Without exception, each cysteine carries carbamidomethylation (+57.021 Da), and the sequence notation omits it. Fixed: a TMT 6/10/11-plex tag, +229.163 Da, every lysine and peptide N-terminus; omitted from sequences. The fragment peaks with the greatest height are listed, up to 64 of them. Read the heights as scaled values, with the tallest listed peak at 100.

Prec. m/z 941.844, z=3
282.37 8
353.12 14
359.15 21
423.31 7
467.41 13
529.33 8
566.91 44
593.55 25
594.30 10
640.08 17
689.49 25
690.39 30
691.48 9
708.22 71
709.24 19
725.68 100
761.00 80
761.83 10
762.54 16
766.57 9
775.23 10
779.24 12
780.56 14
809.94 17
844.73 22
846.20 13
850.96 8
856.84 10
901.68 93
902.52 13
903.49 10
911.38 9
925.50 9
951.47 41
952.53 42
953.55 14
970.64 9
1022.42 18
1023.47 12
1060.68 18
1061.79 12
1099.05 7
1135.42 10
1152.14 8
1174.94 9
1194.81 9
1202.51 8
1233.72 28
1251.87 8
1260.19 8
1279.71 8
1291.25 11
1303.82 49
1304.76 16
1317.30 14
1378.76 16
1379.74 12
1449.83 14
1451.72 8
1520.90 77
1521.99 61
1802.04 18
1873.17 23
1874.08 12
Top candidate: LIGDNNLYFVAAPALAPPEVAVDPQ (90%)
Modifications: only the fixed ones; Molecular formula: C128[13C]4H204N29[15N]O38; Calculated monoisotopic mass: 2822.5057 Da; Bond coverage: 10 of 24; Protein's organism: Paratrimastix pyriformis; Termini: one end was not made by the enzyme; Residues whose order the peaks leave open: L1-Y8, A14-L15, P17-V20, A21-V22, D23-Q25
What each peak is:
359.15,y3
529.33,y5
566.91,b8^2
725.68,b11^2
761.00,b12^2
809.94,b13^2
901.68,b15^2
951.47,y9
952.53,b7-17
953.55,b7-17 iso1
1022.42,y10
1023.47,y10 iso1
1174.94,b21-18^2
1279.71,b9
1303.82,y13
1304.76,y13 iso1
1378.76,b10
1379.74,b10 iso1
1449.83,b11
1520.90,b12
1521.99,b12 iso1
1802.04,b15
1873.17,b16
1874.08,b16 iso1

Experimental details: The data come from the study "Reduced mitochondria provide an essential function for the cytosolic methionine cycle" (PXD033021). Taxonomy: Paratrimastix pyriformis. Recorded for this sample: material: cells; tmt channels: differential centrifugation subcellular fractions (LOPIT). Digested with trypsin. Peptides were fragmented with CID and the spectra were recorded on Orbitrap Fusion. Low-resolution MS/MS; allow 0.5 m/z on fragment masses.